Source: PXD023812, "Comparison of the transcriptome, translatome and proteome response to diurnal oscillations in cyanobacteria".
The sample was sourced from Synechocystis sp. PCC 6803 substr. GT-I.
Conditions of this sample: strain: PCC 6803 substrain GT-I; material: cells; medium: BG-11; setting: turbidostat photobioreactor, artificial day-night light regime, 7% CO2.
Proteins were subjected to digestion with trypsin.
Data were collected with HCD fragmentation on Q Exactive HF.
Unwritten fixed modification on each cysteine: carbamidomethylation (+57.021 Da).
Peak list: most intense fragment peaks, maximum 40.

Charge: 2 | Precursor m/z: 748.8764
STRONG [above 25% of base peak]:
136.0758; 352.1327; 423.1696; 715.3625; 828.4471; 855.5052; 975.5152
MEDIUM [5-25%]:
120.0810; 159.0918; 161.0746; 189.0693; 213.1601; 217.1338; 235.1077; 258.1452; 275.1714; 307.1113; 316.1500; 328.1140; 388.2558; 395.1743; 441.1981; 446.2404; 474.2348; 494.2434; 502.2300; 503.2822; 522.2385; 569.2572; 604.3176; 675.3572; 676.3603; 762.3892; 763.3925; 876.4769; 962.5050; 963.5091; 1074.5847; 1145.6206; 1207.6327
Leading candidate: GMYAVFIPDDIQK (99%)
PTMs: none
Molecular formula: C69H105N15O20S
Matched intensity: 70%
Bond coverage: 9 of 12
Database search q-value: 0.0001
Source protein: Sll5034 protein (sll5034, Q6ZEU6)
Residues the ladder does not order: G1-M2, P8-D9, Q12-K13
Fragment matches: immonium F 120.0810 | immonium Y 136.0758 | a2 161.0746 | b2 189.0693 | internal YA 235.1077 | y2-NH3 258.1452 | y2 275.1714 | internal PDD 328.1140 | b3 352.1327 | y3 388.2558 | a4 395.1743 | b4 423.1696 | internal IPDD 441.1981 | a5 494.2434 | y4 503.2822 | b5 522.2385 | internal PDDIQ 569.2572 | y6 715.3625 | y7 828.4471 | y8 975.5152 | y9 1074.5847 | y10 1145.6206